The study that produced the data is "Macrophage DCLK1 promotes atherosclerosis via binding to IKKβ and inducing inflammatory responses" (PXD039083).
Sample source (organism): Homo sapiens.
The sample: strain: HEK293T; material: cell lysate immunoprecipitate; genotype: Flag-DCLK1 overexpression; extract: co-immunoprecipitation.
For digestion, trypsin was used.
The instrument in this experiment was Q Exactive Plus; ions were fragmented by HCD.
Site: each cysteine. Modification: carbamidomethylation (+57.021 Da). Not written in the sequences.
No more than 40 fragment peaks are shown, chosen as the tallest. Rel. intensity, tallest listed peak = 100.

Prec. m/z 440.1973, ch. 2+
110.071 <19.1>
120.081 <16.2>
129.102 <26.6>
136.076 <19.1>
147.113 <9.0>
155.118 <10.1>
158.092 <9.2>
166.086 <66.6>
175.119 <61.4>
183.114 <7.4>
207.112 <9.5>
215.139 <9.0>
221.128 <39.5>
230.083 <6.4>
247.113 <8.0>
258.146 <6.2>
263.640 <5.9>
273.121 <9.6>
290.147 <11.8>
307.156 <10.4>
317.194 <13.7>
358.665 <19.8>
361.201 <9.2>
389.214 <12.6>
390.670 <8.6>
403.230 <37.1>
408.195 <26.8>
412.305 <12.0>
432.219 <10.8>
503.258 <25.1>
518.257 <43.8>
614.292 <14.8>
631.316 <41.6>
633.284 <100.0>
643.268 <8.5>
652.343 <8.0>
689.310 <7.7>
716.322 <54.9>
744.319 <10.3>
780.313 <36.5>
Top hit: VM(ox)DDLDR (99%)
Modified residues: oxidation on M2; Error: -0.4 ppm; Matched intensity: 50%; Bonds covered: 6 of 6; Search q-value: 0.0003; Source protein: Alanine--tRNA ligase, cytoplasmic (AARS1, P49588); Protein positions: 825-831; Taxon: Homo sapiens; Stretches of unproven order: none
What each peak is: y1-NH3 158.092 | y1 175.119 | b2-CH4SO 183.114 | b2 247.113 | y2-NH3 273.121 | y2 290.147 | y6-CH4SO(2+) 358.665 | y6(2+) 390.670 | y3 403.230 | precursor-CH4SO(2+) 408.195 | y4 518.257 | y5 633.284 | y6-CH4SO 716.322 | y6 780.313